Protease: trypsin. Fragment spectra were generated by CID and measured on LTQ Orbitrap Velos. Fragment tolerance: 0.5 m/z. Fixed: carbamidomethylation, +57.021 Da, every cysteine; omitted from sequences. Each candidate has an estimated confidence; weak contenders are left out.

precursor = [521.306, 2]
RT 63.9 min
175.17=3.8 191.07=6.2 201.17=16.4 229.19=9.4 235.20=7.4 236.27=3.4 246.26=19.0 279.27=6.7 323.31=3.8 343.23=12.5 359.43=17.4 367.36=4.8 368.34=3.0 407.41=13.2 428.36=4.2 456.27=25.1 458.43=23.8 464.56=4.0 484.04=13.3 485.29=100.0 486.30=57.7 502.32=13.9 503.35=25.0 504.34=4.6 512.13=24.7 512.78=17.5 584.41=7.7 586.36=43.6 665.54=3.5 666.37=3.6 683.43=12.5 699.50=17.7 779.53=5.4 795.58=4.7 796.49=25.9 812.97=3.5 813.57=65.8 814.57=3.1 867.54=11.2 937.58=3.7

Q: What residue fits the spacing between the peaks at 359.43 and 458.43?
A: The match is valine (V): gap 99.00, residue mass 99.07.

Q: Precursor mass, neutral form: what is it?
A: (m/z − 1.00728) × 2 = 1040.597 Da.

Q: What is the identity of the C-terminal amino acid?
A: Arginine (R).

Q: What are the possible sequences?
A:
  DINLQVIAR, confident, 99%

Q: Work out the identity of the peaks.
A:
  175.17 y1
  201.17 a2
  229.19 b2
  246.26 y2
  343.23 b3
  359.43 y3
  407.41 y7++
  428.36 a4
  456.27 b4
  458.43 y4
  512.13 parent-H2O++
  584.41 b5
  586.36 y5
  665.54 b6-H2O
  666.37 b6-NH3
  683.43 b6
  699.50 y6
  779.53 b7-NH3
  795.58 y7-H2O
  796.49 b7
  813.57 y7
  814.57 y7 13C
  867.54 b8

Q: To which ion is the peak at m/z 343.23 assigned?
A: m/z 343.23 = b3; the first 3 residues (DIN), charge 1+.